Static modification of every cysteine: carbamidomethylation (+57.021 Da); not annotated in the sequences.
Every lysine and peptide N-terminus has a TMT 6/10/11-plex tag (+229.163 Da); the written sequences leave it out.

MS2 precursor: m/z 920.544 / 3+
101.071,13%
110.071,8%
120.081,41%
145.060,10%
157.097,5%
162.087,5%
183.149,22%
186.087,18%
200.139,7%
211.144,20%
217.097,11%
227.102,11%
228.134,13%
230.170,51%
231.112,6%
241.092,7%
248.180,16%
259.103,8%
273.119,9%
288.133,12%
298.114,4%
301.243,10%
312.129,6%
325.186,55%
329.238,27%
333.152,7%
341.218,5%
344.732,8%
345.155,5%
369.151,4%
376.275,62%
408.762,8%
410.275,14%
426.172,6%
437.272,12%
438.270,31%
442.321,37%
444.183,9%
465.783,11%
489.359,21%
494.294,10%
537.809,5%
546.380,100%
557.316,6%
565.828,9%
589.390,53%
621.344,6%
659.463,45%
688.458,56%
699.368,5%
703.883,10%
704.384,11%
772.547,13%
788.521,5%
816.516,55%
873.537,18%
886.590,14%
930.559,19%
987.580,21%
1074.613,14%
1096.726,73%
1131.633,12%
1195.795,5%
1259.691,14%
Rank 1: VIFVQGGGSGQFSAVPLNLIGLK, 0.99
Bond coverage: 19 of 22
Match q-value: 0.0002
Species: Mus musculus
Measured neutral mass: 2758.610 Da
Residues the ladder does not order: F12-A14, P16-L17
Peaks accounted for:
m/z 101.071: immonium Q
m/z 120.081: immonium F
m/z 145.060: internal GS
m/z 183.149: internal PL-28
m/z 186.087: internal QG
m/z 200.139: internal VQ-28
m/z 211.144: internal PL
m/z 228.134: internal VQ
m/z 230.170: cleaved tag
m/z 259.103: internal GGGS
m/z 273.119: internal SGQ
m/z 301.243: a1
m/z 325.186: internal PLN
m/z 329.238: b1
m/z 341.218: internal LNL
m/z 376.275: y1
m/z 438.270: internal PLNL
m/z 442.321: b2
m/z 489.359: y2
m/z 546.380: y3
m/z 589.390: b3
m/z 659.463: y4
m/z 688.458: b4
m/z 772.547: y5
m/z 788.521: a5
m/z 816.516: b5
m/z 873.537: b6
m/z 886.590: y6
m/z 930.559: b7
m/z 987.580: b8
m/z 1074.613: b9
m/z 1096.726: y8
m/z 1131.633: b10
m/z 1195.795: y9
m/z 1259.691: b11

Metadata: The sample is from Mus musculus. Sample details: material: primary lung fibroblasts; tmt channels: control, hypoosmotic, hyperosmotic, low temperature, high temperature (duplicates) mixed in one run. Digest: trypsin. Spectra were recorded on Q Exactive using HCD fragmentation.